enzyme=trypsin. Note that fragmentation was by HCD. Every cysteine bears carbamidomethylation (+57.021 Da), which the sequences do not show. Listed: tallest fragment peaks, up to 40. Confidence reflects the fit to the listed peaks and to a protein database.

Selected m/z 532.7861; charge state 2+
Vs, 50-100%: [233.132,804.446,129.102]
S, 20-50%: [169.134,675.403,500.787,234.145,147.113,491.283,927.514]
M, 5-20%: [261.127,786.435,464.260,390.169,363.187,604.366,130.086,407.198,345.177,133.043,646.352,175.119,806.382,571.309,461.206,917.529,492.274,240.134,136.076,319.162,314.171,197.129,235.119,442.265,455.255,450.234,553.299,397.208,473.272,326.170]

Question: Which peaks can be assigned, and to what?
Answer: 147.113 y1 +K, 234.145 y2 +S, 363.187 y3 +E, 491.283 y4 +K, 604.366 y5 +I, 675.403 y6 +A, 804.446 y7 +E, 917.529 y8 +I, 261.127 b2 +M(ox)I, 390.169 b3 +E, 461.206 b4 +A, 129.102 y1-H2O, 130.086 y1-NH3, 345.177 y3-H2O, 473.272 y4-H2O, 786.435 y7-H2O, 197.129 b2-CH4SO, 326.170 b3-CH4SO, 397.208 b4-CH4SO, 233.132 a2, 500.787 precursor-CH4SO++, 314.171 internal-IEA, 442.265 internal-EAIK

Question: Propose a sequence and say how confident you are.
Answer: M(ox)IEAIKESK (99%)

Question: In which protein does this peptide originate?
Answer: FACT complex subunit SPT16 (SUPT16H, Q9Y5B9), residues 121 to 129.